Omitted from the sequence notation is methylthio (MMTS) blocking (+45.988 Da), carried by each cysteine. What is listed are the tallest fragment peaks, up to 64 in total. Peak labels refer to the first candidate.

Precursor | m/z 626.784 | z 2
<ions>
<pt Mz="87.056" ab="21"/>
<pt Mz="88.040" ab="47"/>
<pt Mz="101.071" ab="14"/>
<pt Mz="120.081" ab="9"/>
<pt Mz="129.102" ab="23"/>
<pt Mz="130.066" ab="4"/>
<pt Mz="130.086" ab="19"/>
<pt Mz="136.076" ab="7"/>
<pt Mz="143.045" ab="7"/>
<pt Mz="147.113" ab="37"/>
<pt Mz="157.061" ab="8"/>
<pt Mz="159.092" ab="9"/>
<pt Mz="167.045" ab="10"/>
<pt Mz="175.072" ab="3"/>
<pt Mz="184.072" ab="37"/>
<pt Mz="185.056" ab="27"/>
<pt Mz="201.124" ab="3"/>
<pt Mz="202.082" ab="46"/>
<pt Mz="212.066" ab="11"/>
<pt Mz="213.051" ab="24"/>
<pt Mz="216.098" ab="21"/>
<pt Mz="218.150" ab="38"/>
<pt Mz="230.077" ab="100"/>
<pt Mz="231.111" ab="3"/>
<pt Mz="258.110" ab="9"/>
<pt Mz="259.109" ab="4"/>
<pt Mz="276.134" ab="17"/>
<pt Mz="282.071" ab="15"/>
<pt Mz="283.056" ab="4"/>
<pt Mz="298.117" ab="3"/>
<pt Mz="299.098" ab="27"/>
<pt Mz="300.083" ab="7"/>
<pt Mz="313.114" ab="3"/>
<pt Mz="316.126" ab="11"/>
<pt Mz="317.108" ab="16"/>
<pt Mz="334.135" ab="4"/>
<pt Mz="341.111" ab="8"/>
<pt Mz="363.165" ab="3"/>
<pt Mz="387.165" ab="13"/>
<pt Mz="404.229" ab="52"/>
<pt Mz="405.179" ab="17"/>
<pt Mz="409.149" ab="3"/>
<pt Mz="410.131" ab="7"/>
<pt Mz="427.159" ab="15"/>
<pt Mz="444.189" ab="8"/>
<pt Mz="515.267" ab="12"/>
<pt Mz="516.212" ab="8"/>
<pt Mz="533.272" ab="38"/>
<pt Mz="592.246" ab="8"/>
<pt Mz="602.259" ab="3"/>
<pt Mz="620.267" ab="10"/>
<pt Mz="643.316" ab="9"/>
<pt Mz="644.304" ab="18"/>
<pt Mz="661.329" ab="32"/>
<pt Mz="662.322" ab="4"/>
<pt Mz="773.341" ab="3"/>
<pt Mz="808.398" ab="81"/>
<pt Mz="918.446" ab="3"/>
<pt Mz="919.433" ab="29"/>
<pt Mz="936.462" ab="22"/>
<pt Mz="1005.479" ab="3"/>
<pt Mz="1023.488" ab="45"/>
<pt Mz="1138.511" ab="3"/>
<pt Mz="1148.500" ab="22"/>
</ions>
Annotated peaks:
147.113  y1 +K
218.150  y2 +A
404.229  y3 +W
533.272  y4 +E
661.329  y5 +Q
808.398  y6 +F
936.462  y7 +Q
1023.488  y8 +S
1138.511  y9 +D
230.077  b2 +ND
317.108  b3 +S
129.102  y1-H2O
130.086  y1-NH3
201.124  y2-NH3
643.316  y5-H2O
644.304  y5-NH3
918.446  y7-H2O
919.433  y7-NH3
1005.479  y8-H2O
212.066  b2-H2O
213.051  b2-NH3
299.098  b3-H2O
300.083  b3-NH3
427.159  b4-H2O
87.056  a1
202.082  a2
216.098  int. SQ
258.110  int. QE
276.134  int. QF
298.117  int. EW-H2O
316.126  int. EW
363.165  int. SQF
387.165  int. EWA
405.179  int. FQE
444.189  int. QEW
88.040  immonium D
101.071  immonium Q
120.081  immonium F
159.092  immonium W
Possible identities:
1) NDSQFQEWAK (prob. 0.99)
Modifications: none
Theoretical neutral mass: 1251.5520 Da
Intensity explained: 80%
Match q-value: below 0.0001
Protein: Protein PAL1 (PAL1, Q05518)
Species: Saccharomyces cerevisiae
Observed mass: 1251.553 Da

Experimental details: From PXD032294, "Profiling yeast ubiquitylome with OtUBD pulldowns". Organism: Saccharomyces cerevisiae. Experimental condition: material: whole cell lysate, affinity pulldown eluate; medium: YPD; time: mid-exponential phase. Digestion enzyme: trypsin. Measurements were performed with Q Exactive as the instrument.